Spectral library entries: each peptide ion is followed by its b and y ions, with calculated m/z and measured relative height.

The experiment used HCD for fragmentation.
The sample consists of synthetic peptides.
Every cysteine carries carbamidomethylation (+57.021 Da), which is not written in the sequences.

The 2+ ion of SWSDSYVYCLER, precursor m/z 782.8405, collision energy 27
1291.562=100 [y10]
1204.530=26 [y9]
1089.503=29 [y8]
1002.471=29 [y7]
988.405=1 [b8]
839.408=46 [y6]
825.341=2 [b7]
740.340=60 [y5]
739.324=2 [y11++]
726.273=3 [b6]
577.276=21 [y4]
563.210=4 [b5]
501.739=1 [y7++]
476.178=5 [b4]
417.246=6 [y3]
361.151=6 [b3]
304.162=6 [y2]
274.119=57 [b2]
175.119=8 [y1]

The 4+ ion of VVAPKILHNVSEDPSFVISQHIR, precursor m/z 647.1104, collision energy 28
1183.658=12 [y10]
999.573=16 [y8]
916.999=18 [b17++]
867.465=41 [b16++]
864.439=26 [y15++]
852.505=28 [y7]
829.455=17 [y22+++]
807.418=28 [y14++]
796.432=79 [y21+++]
793.930=46 [b15++]
772.753=50 [y20+++]
757.884=34 [y13++]
753.437=82 [y6]
750.414=21 [b14++]
701.888=41 [b13++]
649.846=12 [y11++]
640.353=100 [y5]
611.668=12 [b17+++]
592.333=48 [y10++]
553.320=19 [y4]
536.337=14 [b10++]
500.290=11 [y8++]
486.803=37 [b9++]
429.782=9 [b8++]
426.756=17 [y7++]
425.262=14 [y3]
377.222=32 [y6++]
320.680=15 [y5++]
288.203=13 [y2]
277.164=10 [y4++]
270.181=25 [b3]
214.122=10 [y5+++]
199.144=73 [b2]
175.119=22 [y1]

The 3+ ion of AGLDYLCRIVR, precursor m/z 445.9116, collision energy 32
816.487=1 [y6]
703.403=1 [y5]
632.845=94 [y10++]
604.334=35 [y9++]
547.792=100 [y8++]
543.373=1 [y4]
490.279=89 [y7++]
475.232=1 [b8++]
408.747=10 [y6++]
387.271=3 [y3]
357.177=1 [b4]
352.205=4 [y5++]
274.187=2 [y2]
272.190=1 [y4++]
242.150=2 [b3]
175.119=17 [y1]
129.066=7 [b2]

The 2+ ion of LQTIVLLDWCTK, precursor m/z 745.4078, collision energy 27
1248.666=100 [y10]
1147.618=34 [y9]
1034.534=84 [y8]
935.466=72 [y7]
822.381=33 [y6]
709.297=36 [y5]
594.270=15 [y4]
555.350=11 [b5]
456.282=16 [b4]
408.191=14 [y3]
343.198=25 [b3]
242.150=70 [b2]
147.113=9 [y1]

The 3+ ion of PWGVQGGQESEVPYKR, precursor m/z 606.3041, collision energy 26
1254.575=3 [b12]
1249.617=3 [y11]
1155.506=11 [b11]
1026.464=2 [b10]
1007.516=8 [y8]
939.432=8 [b9]
878.473=18 [y7]
860.426=26 [y15++]
810.389=10 [b8]
791.441=10 [y6]
767.386=80 [y14++]
738.876=7 [y13++]
689.341=23 [y12++]
682.331=6 [b7]
662.398=16 [y5]
625.312=27 [y11++]
625.309=27 [b6]
596.801=5 [y10++]
568.291=33 [y9++]
568.288=33 [b5]
563.330=100 [y4]
504.261=10 [y8++]
466.277=5 [y3]
440.229=23 [b4]
439.740=15 [y7++]
396.224=2 [y6++]
341.161=15 [b3]
331.703=23 [y5++]
303.214=2 [y2]
284.139=45 [b2]
282.169=30 [y4++]
175.119=16 [y1]

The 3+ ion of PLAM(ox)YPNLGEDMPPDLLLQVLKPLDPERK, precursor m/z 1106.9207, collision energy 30
1445.773=13 [y25++]
1364.241=55 [y24++]
1348.591=30 [b12]
1322.779=11 [y11]
1315.715=10 [y23++]
1202.151=22 [y21++]
1102.524=13 [b10]
1095.652=15 [y9]
1051.606=18 [y18++]
986.086=30 [y17++]
982.568=16 [y8]
916.460=11 [b8]
854.473=65 [y7]
803.376=7 [b7]
592.280=46 [b5]
529.309=100 [y4]
429.217=31 [b4]
282.181=20 [b3]
211.144=15 [b2]
147.113=6 [y1]

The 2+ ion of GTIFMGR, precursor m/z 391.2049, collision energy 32
623.333=29 [y5]
510.249=100 [y4]
363.181=38 [y3]
272.160=2 [b3]
232.140=9 [y2]
175.119=33 [y1]
159.076=9 [b2]